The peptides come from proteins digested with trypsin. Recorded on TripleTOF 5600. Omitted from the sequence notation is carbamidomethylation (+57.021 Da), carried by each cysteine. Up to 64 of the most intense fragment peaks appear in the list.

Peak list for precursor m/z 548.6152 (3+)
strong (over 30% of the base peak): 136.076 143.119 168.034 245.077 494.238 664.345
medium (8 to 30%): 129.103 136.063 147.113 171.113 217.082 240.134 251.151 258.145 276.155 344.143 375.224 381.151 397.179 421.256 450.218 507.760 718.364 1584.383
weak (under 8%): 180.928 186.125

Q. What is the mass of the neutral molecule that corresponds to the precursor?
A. Multiplying (m/z − 1.00728) by 3 gives a neutral mass of 1642.824 Da.

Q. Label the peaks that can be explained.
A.
m/z 129.103: y1-H2O
m/z 136.076: imm. Y
m/z 143.119: a2
m/z 147.113: y1
m/z 171.113: b2
m/z 217.082: DE-CO internal
m/z 245.077: DE internal
m/z 251.151: IH internal
m/z 258.145: y2-H2O
m/z 276.155: y2
m/z 344.143: DEV internal
m/z 375.224: y3
m/z 381.151: HQD internal
m/z 421.256: b4
m/z 494.238: IHQD internal
m/z 664.345: b6
m/z 718.364: y6

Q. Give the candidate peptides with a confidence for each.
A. AVIHQDVYDEVVEK (confidence 99%)

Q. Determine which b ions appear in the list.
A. b2, b4 and b6.

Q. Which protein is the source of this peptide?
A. 1-pyrroline-5-carboxylate dehydrogenase (rocA, P39634), residues 326 to 339.

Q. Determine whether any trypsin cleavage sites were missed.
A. No missed cleavages.